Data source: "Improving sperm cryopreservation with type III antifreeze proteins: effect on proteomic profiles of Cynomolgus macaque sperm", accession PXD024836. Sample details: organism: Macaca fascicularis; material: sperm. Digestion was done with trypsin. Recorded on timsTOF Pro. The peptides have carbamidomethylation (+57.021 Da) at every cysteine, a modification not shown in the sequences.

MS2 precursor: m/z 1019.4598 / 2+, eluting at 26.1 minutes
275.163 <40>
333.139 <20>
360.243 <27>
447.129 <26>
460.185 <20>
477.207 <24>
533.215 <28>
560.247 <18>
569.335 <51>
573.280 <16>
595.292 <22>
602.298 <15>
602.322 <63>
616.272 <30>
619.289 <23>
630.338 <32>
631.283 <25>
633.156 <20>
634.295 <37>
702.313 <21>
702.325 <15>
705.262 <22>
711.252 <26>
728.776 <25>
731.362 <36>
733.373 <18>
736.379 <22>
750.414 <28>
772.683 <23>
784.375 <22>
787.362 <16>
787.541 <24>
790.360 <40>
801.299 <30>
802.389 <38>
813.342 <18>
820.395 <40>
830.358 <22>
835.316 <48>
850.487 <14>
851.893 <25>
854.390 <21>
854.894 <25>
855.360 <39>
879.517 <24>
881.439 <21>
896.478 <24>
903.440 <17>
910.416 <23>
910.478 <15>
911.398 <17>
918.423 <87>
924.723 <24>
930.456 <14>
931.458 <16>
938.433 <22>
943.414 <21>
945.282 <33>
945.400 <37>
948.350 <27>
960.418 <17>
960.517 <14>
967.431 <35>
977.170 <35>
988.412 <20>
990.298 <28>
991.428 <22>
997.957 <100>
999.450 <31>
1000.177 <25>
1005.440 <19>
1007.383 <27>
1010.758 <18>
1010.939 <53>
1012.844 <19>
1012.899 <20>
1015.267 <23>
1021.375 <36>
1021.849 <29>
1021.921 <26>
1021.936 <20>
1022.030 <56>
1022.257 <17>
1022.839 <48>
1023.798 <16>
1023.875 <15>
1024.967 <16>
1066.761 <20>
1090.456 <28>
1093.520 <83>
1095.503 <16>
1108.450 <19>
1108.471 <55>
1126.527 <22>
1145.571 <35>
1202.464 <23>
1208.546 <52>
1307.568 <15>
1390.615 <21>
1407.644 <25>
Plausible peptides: {"AMQEK[Carbamyl]AQDYQAEQDALR": "90%"}
Modified residues: carbamylation on K5
Formula: C83H132N26O32S
Calculated mass: 2036.9222 Da
Precursor mass error: -8.4 ppm
Intensity explained: 27%
Cleavages seen: 11 of 16
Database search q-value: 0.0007
Measured neutral mass: 2036.905 Da
Order not shown by the fragments: A1-M2, Q13-R17
Peak annotations: b4 460.185, MQEK[Carbamyl] internal 560.247, y5 602.322, b5 631.283, b6 702.325, y6 731.362, y7 802.389, b7-NH3 813.342, y14 2+ 854.390, y14 2+ isotope 854.894, y15 2+ 918.423, y8 930.456, y8 isotope 931.458, b8 945.400, prec-NH3 2+ 1010.939, b9-H2O 1090.456, y9 1093.520, b9 1108.471, y10 1208.546, b11 1307.568, y12-NH3 1390.615, y12 1407.644